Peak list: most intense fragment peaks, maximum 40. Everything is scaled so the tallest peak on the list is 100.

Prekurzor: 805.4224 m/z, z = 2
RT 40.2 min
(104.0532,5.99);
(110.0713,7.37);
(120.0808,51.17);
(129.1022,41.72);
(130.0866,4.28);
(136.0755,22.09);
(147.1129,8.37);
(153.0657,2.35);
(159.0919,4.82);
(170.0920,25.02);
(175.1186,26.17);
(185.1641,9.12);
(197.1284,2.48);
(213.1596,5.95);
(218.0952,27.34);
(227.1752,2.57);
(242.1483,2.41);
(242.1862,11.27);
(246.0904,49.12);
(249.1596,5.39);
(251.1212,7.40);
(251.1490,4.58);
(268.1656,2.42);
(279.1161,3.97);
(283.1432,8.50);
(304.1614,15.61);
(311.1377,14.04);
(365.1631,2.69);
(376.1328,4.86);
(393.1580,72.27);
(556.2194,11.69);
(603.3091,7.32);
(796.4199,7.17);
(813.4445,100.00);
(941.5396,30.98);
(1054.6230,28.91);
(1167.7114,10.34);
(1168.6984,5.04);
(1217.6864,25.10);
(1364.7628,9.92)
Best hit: NMFYLKPIGIEER [confident, 99%]
PTMs: none
Molecular formula: C74H116N18O20S
Calculated mass: 1608.8334 Da
Protein: Uncharacterized protein (PCOR1329_LOCUS38872, A0ABN9THB6)
Matched peaks: Imm-M = 104.0532; Imm-F = 120.0808; Imm-Y = 136.0755; y1 = 175.1186; a2 = 218.0952; LK internal = 242.1862; b2 = 246.0904; MF-CO internal = 251.1212; PIG internal = 268.1656; MF internal = 279.1161; FY-CO internal = 283.1432; y2 = 304.1614; FY internal = 311.1377; a3 = 365.1631; b3-NH3 = 376.1328; b3 = 393.1580; b4 = 556.2194; y5 = 603.3091; prec-H2O²⁺ = 796.4199; y7 = 813.4445; y8 = 941.5396; y9 = 1054.6230; y10 = 1217.6864; y11 = 1364.7628

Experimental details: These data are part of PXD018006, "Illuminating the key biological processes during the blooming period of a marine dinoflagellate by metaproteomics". This sample is of Prorocentrum donghaiense origin. Trypsin digestion, Strata-X C18 desalting, high-pH reversed-phase fractionation into 10 fractions, each analysed twice by nano-LC-MS/MS on a Q Exactive HF, data-dependent top-30 acquisition, label-free. Experimental condition: material: cells (field phytoplankton); setting: coastal sea, dinoflagellate bloom area; extract: tryptic peptides, high-pH reversed-phase fraction. The protease used was trypsin. Fragmentation by HCD; spectra measured on Q Exactive HF.